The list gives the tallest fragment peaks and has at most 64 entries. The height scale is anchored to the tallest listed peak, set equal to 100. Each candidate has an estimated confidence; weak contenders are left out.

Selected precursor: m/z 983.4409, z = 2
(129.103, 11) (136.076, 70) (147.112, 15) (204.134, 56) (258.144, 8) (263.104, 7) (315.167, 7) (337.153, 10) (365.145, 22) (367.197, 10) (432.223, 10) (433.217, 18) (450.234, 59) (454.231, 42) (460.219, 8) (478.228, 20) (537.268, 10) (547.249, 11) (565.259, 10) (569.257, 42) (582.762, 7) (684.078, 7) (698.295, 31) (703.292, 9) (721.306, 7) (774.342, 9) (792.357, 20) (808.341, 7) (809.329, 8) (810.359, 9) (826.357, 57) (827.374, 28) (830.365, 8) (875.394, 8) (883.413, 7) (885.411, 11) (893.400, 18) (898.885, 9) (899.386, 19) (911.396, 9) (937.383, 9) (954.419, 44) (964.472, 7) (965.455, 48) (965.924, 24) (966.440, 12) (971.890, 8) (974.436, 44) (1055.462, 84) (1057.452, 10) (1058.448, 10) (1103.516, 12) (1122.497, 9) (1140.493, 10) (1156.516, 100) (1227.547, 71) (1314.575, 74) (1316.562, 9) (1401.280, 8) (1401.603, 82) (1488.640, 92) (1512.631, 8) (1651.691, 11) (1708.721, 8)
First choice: LGSGYSSSATTQQEN(deam)SYGK, 99%
Mods: deamidation on N15 | Chemical formula: C81H124N22O35 | Theoretical neutral mass: 1964.8599 Da | Precursor error: +3.7 ppm | Matched intensity: 79%
Ions assigned:
129.10	y1-H2O+
136.08	imm(Y)
147.11	y1+
204.13	y2+
258.14	b3+
315.17	b4+
365.15	int. GSGY
367.20	y3+
450.23	a5+
454.23	y4+
460.22	b5-H2O+
478.23	b5+
537.27	a6+
547.25	b6-H2O+
565.26	b6+
569.26	y5+
698.30	y6+
721.31	b8-H2O+
792.36	b9-H2O+
808.34	y7-H2O+
809.33	y7-NH3+
810.36	b9+
826.36	y7+
883.41	a10+
893.40	b10-H2O+
911.40	b10+
937.38	y8-NH3+
954.42	y8+
974.44	precursor-H2O++
1055.46	y9+
1122.50	b12-H2O+
1156.52	y10+
1227.55	y11+
1314.58	y12+
1401.60	y13+
1488.64	y14+
1512.63	b15+
1651.69	y15+
1708.72	y16+

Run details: Taxonomy: Homo sapiens. Sample conditions: material: FFPE prostate tissue; extract: whole cell protein extract; method: super-SILAC spike-in, SAX fractionation, Q Exactive. Fragmentation mode: HCD.